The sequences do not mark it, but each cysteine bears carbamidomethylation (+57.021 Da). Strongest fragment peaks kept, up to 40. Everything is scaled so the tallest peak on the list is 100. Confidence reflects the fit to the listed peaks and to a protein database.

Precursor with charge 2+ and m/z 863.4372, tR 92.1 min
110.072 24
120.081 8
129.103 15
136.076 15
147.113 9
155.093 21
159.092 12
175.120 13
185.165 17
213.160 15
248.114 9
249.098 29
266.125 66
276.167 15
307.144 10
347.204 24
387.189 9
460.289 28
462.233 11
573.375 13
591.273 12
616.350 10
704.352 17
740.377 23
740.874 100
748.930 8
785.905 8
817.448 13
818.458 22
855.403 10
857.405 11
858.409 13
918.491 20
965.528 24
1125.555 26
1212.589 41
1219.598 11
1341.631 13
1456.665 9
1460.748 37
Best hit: HQPSWSLEVLELCK
Reliability: 0.60
Alternatives: something else (prob. 0.40)
Fragment annotation:
110.072 24 imm. H
120.081 8 n/a
129.103 15 y1-H2O
136.076 15 n/a
147.113 9 y1
155.093 21 n/a
159.092 12 imm. W
175.120 13 n/a
185.165 17 n/a
213.160 15 n/a
248.114 9 b2-H2O
249.098 29 b2-NH3
266.125 66 b2
276.167 15 n/a
307.144 10 y2
347.204 24 n/a
387.189 9 n/a
460.289 28 n/a
462.233 11 n/a
573.375 13 n/a
591.273 12 n/a
616.350 10 n/a
704.352 17 n/a
740.377 23 n/a
740.874 100 n/a
748.930 8 n/a
785.905 8 y13-H2O²⁺
817.448 13 n/a
818.458 22 n/a
855.403 10 n/a
857.405 11 n/a
858.409 13 n/a
918.491 20 n/a
965.528 24 n/a
1125.555 26 n/a
1212.589 41 n/a
1219.598 11 n/a
1341.631 13 n/a
1456.665 9 n/a
1460.748 37 y12
Apparently also in the isolation window: LGTDESCFNMILATR [z=2] - y1 175.12, y2 276.17, y3 347.20, b4 387.19, y4 460.29, y5 573.38, y7 818.46, y8 965.53, y9 1125.56, y10 1212.59, y11 1341.63, y12 1456.67

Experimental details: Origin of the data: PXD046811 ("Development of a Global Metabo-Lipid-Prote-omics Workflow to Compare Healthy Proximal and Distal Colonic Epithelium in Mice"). The sample was taken from Mus musculus. Sample details: genotype: wild type; health: healthy. enzyme=trypsin. Acquisition details: instrument Q Exactive HF-X, fragmentation HCD.